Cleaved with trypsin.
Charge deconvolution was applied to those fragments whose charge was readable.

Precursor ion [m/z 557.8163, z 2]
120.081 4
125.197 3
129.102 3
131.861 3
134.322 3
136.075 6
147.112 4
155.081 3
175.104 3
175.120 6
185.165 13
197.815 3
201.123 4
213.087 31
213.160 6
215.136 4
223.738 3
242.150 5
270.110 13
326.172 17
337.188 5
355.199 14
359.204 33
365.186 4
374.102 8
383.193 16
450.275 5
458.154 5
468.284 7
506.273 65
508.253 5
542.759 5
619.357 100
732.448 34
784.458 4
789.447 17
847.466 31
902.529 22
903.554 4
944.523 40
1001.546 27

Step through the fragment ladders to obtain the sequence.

The precursor's neutral mass is 1113.618 Da, given m/z 557.8163 and charge 2+.

We read the y series from the C-terminus, starting from water plus a proton (19.018):
y1 175.120: +156.102 = R
y3 359.204: +184.084 = a gap, perhaps P + S
y4 506.273: +147.069 = F
y5 619.357: +113.084 = L/I
y6 732.448: +113.091 = L/I
y7 847.466: +115.018 = D
y8 944.523: +97.057 = P
y9 1001.546: +57.023 = G
MH+ minus the last y ion: 113.08 = L/I

Together the steps give LGPDLLF{184.084}R, with each open stretch written as its mass. Leu and Ile weigh the same, so both are written L.

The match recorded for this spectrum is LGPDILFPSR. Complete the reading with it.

Gap 184.084 -> PS (184.085)
The whole peptide comes to 1113.618 Da, against 1113.618 measured.

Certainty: confident, 99%
Peak labels: 120.081 imm. F; 155.081 internal-GP; 175.120 y1; 213.087 internal-PD; 270.110 internal-GPD; 326.172 internal-PDI; 355.199 a4; 359.204 y3; 365.186 b4-18; 383.193 b4; 506.273 y4; 619.357 y5; 732.448 y6; 847.466 y7; 944.523 y8; 1001.546 y9